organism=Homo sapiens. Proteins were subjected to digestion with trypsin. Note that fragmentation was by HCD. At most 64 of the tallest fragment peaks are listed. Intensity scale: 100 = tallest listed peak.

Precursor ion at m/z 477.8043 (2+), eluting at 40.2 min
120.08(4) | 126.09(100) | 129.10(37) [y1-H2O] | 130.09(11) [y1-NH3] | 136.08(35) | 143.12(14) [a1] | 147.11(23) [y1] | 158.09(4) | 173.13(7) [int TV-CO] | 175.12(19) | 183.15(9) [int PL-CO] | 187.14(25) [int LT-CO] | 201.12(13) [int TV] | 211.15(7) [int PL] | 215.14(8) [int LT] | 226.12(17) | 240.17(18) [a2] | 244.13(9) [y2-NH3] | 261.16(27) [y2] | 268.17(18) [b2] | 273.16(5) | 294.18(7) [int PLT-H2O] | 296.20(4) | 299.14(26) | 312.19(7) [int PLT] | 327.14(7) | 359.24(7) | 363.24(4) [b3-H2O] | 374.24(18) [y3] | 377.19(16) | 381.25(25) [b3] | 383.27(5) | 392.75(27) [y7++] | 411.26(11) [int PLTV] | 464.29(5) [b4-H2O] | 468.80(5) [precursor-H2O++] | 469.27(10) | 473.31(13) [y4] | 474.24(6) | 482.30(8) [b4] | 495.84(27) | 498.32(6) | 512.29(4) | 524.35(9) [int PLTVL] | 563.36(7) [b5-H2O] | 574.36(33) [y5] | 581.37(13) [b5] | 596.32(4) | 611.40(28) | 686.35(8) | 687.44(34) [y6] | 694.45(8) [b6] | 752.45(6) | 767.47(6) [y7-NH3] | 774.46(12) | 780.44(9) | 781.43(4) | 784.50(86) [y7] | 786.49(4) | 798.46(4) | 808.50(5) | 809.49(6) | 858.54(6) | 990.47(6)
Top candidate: (+42.01)-KPLTVLNK
How sure: secure
Alternatives: none in contention
Formula: C44H79N11O12
Taxon: Homo sapiens
Neutral mass: 953.594 Da